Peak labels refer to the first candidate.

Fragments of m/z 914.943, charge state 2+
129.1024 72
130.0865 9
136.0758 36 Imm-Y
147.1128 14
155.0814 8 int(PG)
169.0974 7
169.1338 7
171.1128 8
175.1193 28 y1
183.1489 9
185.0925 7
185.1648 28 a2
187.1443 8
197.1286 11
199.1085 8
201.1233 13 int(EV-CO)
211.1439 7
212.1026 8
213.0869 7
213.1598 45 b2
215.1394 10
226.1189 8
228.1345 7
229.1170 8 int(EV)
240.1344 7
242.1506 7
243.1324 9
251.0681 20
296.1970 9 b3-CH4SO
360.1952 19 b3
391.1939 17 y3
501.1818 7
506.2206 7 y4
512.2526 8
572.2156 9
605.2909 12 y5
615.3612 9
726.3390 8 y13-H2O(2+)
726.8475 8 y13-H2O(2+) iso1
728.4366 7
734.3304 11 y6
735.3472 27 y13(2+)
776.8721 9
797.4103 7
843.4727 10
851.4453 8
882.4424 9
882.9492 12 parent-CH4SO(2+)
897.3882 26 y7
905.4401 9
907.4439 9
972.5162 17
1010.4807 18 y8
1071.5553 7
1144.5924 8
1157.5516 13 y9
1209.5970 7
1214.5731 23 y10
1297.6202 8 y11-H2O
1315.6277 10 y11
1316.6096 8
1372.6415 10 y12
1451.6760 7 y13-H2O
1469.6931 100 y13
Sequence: VLM(ox)PGTGFLYEVDTDR
ID confidence: 99%
Modifications: oxidation on M3
Formula: C81H125N19O27S
Calculated monoisotopic mass: 1827.8713 Da
Cleavages seen: 13 of 15
Order not shown by the fragments: V1-L2, T14-D15

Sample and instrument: The sample is from Pocillopora acuta. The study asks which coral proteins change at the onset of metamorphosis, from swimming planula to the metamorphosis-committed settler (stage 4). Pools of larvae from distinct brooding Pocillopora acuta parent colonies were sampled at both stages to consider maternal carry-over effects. Conditions of this sample: material: whole larvae (pool of 10); time: planula larva. Digestion: trypsin. Instrument = Q Exactive HF; fragmentation = HCD.